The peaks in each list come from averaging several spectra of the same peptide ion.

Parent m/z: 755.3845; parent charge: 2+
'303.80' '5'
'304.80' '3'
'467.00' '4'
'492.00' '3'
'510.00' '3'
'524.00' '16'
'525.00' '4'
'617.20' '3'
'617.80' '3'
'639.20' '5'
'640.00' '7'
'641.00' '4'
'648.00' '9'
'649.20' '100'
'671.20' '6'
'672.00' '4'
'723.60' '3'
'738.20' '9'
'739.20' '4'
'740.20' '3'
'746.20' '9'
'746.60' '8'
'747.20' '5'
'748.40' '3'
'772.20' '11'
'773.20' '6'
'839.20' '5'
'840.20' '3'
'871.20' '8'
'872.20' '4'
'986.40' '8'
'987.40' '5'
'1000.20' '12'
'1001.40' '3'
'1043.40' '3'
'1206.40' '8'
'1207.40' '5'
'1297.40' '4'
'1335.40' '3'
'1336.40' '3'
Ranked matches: {"VLPSLEVTM(+15.99)GYER": 0.99}
PTMs: oxidation on M9
Calculated mass: 1508.7545 Da
Source protein: ES1 protein, mitochondrial (es1, Q90257)
Residues: 183-195
Protein's organism: Danio rerio
Ion assignments: y11^2 at 649.20, y4 at 524.00, y8 at 1000.20, y6 at 772.20, parent-18^2 at 746.20, b7 at 738.20, b9 at 986.40, b11 at 1206.40, y7 at 871.20, y5 at 671.20, y6 M+1 at 773.20, b9 M+1 at 987.40, b8 at 839.20, b11 M+1 at 1207.40, b6 at 639.20, y4 M+1 at 525.00, y11 at 1297.40, b7 M+1 at 739.20, y3 at 467.00, y7 M+1 at 872.20, b10 at 1043.40, b8 M+1 at 840.20, b12 M+1 at 1336.40, b12 at 1335.40, b5 at 510.00

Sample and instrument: Sample: Danio rerio. Fragmentation: CID. Expect fragment mass errors of up to 0.5 m/z.